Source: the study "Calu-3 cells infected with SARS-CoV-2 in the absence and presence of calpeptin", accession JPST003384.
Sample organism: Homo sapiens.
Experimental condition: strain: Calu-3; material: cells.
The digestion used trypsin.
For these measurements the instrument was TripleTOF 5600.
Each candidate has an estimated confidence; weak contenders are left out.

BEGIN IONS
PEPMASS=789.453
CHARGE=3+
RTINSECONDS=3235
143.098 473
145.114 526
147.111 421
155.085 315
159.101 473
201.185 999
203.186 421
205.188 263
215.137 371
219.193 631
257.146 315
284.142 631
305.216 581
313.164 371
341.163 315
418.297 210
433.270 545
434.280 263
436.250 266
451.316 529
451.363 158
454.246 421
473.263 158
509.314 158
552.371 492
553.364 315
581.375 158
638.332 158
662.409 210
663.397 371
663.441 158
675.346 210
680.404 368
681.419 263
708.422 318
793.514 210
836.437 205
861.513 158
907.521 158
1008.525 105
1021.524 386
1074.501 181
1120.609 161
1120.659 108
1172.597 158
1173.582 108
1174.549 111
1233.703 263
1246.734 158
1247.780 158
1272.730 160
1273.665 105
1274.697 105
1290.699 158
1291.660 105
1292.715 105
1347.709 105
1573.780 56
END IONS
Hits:
  (itraq8)-QFGAQANVIGPWIQTK(itraq8) (prob. 99%)
Mods: an iTRAQ 8-plex tag on the N-terminus and an iTRAQ 8-plex tag on K16
Formula: C95[13C]14H172N28[15N]2O28
Calculated monoisotopic mass: 2365.3368 Da
Explained intensity: 24%
Backbone bonds with an ion: 8 of 15
From protein: Alpha-actinin-1 (ACTN1, P12814)
Location: 634-649
Protein's organism: Homo sapiens
Observed mass: 2365.337 Da
Annotated peaks: b1 = 433.27 | y1 = 451.32 | internal-IGPW = 454.25 | y2 = 552.37 | y3-H2O = 662.41 | y3-NH3 = 663.40 | y4 = 793.51 | b7 = 1021.52 | b8 = 1120.61 | b9 = 1233.70 | y8 = 1246.73 | b10-NH3 = 1273.67 | b10 = 1290.70